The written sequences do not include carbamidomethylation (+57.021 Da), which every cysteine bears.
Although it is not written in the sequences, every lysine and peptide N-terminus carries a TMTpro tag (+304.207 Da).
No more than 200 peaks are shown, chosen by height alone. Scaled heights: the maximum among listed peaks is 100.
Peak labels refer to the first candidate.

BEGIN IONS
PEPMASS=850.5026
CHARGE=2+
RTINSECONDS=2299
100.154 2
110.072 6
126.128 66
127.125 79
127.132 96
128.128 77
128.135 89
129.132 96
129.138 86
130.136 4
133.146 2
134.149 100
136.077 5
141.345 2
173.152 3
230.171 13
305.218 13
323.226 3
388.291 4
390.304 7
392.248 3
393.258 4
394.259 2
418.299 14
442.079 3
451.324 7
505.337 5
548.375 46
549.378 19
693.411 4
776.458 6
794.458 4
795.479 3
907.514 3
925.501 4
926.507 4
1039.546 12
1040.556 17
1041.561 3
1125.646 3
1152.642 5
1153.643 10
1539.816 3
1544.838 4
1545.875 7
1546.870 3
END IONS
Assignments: 451.324 y1, 548.375 y2, 418.299 b1, 505.337 b2, 693.411 b4, 794.458 b5, 925.501 b6, 1039.546 b7, 1152.642 b8, 776.458 b5-18, 390.304 a1, 305.218 cleaved tag, 126.128 reporter ion, 127.125 reporter ion, 127.132 reporter ion, 128.128 reporter ion, 128.135 reporter ion, 129.132 reporter ion, 129.138 reporter ion, 130.136 reporter ion, 133.146 reporter ion, 134.149 reporter ion, 549.378 y2 13C, 926.507 b6 13C
Candidate sequences:
1. LSTSTMNLPK	almost certain, 99%
Elemental formula: C62[13C]14H132N14[15N]4O22S
Mass error: +4.2 ppm
Explained intensity: 89%
Backbone bonds with an ion: 8 of 9
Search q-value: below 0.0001
Species: Mus musculus
Precursor neutral mass: 1698.991 Da
Stretches of unproven order: T3-S4

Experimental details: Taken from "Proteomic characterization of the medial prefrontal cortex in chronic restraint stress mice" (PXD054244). organism=Mus musculus. Conditions of this sample: material: medial prefrontal cortex. Protease: trypsin. Recorded on Orbitrap Fusion Lumos.